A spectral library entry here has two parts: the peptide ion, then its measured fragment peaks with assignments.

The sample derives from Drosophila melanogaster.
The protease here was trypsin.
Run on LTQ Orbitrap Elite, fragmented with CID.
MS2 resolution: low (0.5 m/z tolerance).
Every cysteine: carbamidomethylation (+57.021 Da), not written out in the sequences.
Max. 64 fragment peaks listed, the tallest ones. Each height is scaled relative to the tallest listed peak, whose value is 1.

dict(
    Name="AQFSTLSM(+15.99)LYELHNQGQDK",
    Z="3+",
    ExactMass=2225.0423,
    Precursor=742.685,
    peaks=[(347.39, 0.041), (431.37, 0.027), (530.31, 0.041), (582.52, 0.027), (592.48, 0.093, "y15-H2O+++"), (632.66, 0.025), (637.40, 0.039), (649.43, 0.039), (657.44, 0.049), (666.36, 0.049), (670.41, 0.044), (671.50, 0.030), (673.18, 0.066), (676.05, 0.041), (677.67, 0.122), (689.73, 0.047), (693.77, 0.027), (703.27, 0.032), (704.29, 0.049), (706.56, 0.029), (711.43, 0.043), (713.45, 0.054), (714.73, 0.040), (775.41, 0.026), (779.57, 0.028), (788.70, 0.029), (790.17, 0.289, "y13++"), (800.77, 0.036), (805.69, 0.096), (806.60, 0.043), (814.44, 0.052), (826.61, 0.036), (835.86, 0.029), (846.82, 0.161, "y14++"), (848.97, 0.037), (878.71, 0.076), (879.71, 0.033), (888.65, 0.038), (892.71, 0.028), (893.59, 0.031), (897.23, 0.205, "y15++"), (901.90, 0.034), (905.84, 0.050), (908.76, 0.065), (913.90, 0.049), (922.66, 0.039), (931.98, 0.061), (940.82, 0.427, "y16++"), (950.52, 0.029), (962.01, 0.029), (973.24, 0.031), (974.93, 0.035), (982.57, 0.125), (989.34, 0.025), (996.08, 0.077), (996.75, 0.055), (998.78, 0.033), (1005.42, 0.090, "y17-NH3++ or y17-H2O++"), (1014.36, 1.000, "y17++"), (1015.22, 0.086), (1049.38, 0.029), (1069.73, 0.064), (1084.25, 0.027), (1106.73, 0.039)]
)
Reliability: 99%